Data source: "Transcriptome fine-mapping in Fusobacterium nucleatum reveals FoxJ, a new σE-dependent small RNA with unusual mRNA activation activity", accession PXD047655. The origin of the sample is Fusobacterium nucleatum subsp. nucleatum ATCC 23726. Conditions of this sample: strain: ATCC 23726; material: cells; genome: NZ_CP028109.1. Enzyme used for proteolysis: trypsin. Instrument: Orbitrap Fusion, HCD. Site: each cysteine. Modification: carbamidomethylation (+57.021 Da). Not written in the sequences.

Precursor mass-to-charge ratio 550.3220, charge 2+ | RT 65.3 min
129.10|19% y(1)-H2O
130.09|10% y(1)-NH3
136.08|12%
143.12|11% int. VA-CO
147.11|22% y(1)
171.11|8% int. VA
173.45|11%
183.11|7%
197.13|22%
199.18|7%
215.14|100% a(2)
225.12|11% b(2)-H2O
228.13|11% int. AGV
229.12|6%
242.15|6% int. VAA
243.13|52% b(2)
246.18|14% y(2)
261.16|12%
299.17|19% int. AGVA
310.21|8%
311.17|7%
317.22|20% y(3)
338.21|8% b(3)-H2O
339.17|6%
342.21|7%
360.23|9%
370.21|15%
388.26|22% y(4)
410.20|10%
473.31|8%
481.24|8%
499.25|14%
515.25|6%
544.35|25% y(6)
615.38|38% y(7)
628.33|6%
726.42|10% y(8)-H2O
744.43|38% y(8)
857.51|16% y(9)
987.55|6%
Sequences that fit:
* ELIEAGVAAVK | almost certain
Chemical formula: C49H86N12O16
Theoretical neutral mass: 1098.6285 Da
Mass error: +0.9 ppm
Share of listed intensity explained: 71%
From protein: Inosine-5'-monophosphate dehydrogenase (guaB, D5RBF8)
Residues: 286-296
Organism: Fusobacterium nucleatum
Order not shown by the fragments: E1-L2, G6-V7
Probable co-eluting peptide: LDGSAALLVNK, charge 2, m/z 550.82; its peaks: b(2) 229.12, y(2) 261.16, y(3) 360.23, y(4) 473.31, b(6) 515.25, b(7) 628.33, y(10) 987.55